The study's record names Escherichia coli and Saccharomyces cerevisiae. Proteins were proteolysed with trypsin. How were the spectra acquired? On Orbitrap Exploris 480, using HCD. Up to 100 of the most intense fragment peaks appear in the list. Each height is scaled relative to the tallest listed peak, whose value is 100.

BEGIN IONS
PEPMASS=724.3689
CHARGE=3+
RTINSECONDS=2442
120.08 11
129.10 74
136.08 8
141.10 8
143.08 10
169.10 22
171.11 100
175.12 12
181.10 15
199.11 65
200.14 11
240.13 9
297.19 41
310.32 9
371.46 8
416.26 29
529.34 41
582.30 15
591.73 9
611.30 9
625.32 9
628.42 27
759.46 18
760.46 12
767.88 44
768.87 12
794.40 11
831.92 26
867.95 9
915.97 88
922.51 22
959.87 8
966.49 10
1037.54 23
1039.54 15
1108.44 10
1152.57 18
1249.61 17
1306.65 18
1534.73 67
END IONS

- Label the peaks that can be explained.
  175.12 y1+ +R | 416.26 y4+ +GLA | 529.34 y5+ +I | 628.42 y6+ +V | 759.46 y7+ +M | 922.51 y8+ +Y | 1037.54 y9+ +D | 1152.57 y10+ +N[Deamidated] | 625.32 y11++ +P | 1306.65 y12+ +G | 1534.73 y14+ +PM | 767.88 y14++ | 831.92 y15++ +K | 915.97 y17++ +PA | 966.49 y18++ +T | 143.08 b2+ +AA | 240.13 b3+ +P | 1249.61 b13+ | 141.10 internal AP-CO | 169.10 internal AP | 171.11 internal IG | 181.10 internal PT-H2O | 199.11 internal PT | 200.14 internal AK | 297.19 internal PAK | 136.08 Imm-Y

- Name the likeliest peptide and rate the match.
  AAPTPAKPMGPN[Deamidated]DYMVIGLAR (high)

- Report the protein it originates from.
  PTS system mannose-specific EIIAB component (manX, P69799, Escherichia coli), residues 148 to 168.

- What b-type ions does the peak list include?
  b2, b3 and b13.

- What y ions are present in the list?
  y1, y4, y5, y6, y7, y8, y9, y10, y11, y12, y14, y15, y17 and y18.